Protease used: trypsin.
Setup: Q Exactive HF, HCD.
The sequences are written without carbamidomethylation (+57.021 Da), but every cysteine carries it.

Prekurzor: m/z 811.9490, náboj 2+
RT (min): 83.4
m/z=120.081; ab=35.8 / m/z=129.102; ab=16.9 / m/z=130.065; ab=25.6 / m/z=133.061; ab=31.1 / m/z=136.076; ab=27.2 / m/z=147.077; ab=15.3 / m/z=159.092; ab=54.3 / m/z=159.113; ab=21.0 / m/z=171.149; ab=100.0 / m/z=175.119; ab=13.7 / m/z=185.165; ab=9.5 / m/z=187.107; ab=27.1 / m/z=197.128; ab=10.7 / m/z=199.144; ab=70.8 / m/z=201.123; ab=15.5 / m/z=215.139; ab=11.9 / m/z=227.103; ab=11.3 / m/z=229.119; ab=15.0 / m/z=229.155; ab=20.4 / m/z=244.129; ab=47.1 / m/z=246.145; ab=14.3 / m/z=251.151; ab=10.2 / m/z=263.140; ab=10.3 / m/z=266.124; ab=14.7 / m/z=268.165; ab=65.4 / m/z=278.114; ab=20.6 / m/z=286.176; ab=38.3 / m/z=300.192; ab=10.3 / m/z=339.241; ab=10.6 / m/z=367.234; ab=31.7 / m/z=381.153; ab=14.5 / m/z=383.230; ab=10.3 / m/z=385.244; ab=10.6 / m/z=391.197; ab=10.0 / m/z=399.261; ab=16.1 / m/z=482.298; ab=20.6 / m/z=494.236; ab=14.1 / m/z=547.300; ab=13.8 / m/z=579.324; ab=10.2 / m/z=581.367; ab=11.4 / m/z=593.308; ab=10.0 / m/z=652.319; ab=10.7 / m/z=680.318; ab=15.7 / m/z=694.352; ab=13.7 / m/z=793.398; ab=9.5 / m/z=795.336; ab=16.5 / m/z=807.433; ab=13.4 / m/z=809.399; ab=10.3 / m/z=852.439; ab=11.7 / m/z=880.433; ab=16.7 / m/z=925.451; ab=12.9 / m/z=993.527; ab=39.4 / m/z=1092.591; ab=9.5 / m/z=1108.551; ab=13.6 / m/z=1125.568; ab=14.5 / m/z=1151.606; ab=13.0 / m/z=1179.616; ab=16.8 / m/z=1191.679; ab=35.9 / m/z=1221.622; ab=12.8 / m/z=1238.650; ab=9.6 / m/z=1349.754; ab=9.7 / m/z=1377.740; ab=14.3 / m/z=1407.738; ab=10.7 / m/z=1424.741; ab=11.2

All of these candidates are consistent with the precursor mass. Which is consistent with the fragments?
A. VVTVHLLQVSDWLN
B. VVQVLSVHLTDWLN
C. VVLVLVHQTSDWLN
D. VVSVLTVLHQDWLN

Option: D; peptide: VVSVLTVLHQDWLN.

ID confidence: 0.99
Peak annotations: 133.061 = y(1), 159.092 = imm W, 159.113 = int(VS-CO), 171.149 = a(2), 187.107 = int(VS), 197.128 = int(LT-H2O), 199.144 = b(2), 201.123 = int(TV), 215.139 = int(LT), 229.119 = y(2)-NH3, 246.145 = y(2), 251.151 = int(LH), 266.124 = int(HQ), 268.165 = b(3)-H2O, 286.176 = b(3), 300.192 = int(SVL), 367.234 = b(4)-H2O, 381.153 = int(HQD), 385.244 = b(4), 399.261 = int(VSVL), 494.236 = int(LHQD), 581.367 = b(6)-H2O, 795.336 = y(6)-NH3, 925.451 = y(7), 1108.551 = y(9)-NH3, 1125.568 = y(9), 1191.679 = b(11), 1221.622 = y(10)-NH3, 1238.650 = y(10), 1349.754 = a(12), 1377.740 = b(12), 1424.741 = y(12)